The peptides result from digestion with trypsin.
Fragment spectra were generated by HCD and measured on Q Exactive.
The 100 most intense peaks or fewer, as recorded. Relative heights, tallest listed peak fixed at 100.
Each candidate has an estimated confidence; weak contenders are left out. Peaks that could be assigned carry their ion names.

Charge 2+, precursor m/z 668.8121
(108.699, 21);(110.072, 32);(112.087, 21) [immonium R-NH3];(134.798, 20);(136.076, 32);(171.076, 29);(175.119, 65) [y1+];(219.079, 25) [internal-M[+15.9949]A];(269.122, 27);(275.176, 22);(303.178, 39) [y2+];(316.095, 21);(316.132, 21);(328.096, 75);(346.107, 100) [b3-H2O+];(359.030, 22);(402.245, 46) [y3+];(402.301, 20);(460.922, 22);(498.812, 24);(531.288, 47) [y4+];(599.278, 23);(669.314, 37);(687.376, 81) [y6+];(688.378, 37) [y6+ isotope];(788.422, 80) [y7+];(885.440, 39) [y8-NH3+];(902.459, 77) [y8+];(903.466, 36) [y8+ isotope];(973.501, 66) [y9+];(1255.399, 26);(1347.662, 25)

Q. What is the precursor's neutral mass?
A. M = (m/z − 1.00728) × 2 = 1335.610 Da.

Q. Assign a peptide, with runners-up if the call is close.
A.
- ESM[+15.9949]ANTGVEVQR - 99%

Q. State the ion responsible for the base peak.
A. At m/z 346.107: b3-H2O+, corresponding to the first 3 residues (ESM), charge 1+ after loss of water.